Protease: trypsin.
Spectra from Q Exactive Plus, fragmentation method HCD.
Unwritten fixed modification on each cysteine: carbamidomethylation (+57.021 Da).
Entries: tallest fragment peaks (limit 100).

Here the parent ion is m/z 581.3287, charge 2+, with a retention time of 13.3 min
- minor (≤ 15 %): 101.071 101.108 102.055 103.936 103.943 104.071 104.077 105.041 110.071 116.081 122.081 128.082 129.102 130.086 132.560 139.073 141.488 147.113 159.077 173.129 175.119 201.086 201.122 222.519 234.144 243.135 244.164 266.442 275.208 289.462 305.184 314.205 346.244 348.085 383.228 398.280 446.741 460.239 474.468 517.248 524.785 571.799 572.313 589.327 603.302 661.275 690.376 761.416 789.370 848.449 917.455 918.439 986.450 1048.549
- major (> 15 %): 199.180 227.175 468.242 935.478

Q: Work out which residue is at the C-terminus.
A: The residue is lysine (K).

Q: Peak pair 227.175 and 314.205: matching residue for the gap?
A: The distance between the peaks is 87.030, which fits the residue mass of serine (S), 87.032.

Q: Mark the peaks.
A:
| m/z | ion |
|---|---|
| 101.108 | Imm-K |
| 102.055 | Imm-E |
| 129.102 | y1-H2O |
| 130.086 | y1-NH3 |
| 147.113 | y1 |
| 159.077 | SA internal |
| 173.129 | IS-CO internal |
| 199.180 | a2 |
| 201.086 | EA internal |
| 201.122 | IS internal |
| 227.175 | b2 |
| 275.208 | y2 |
| 314.205 | b3 |
| 346.244 | y3 |
| 383.228 | b4-H2O |
| 468.242 | y9^2 |
| 524.785 | y10^2 |
| 589.327 | y5 |
| 690.376 | y6 |
| 761.416 | y7 |
| 848.449 | y8 |
| 935.478 | y9 |

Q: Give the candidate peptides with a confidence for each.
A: IISSATNEAKK
Estimated probability: 99%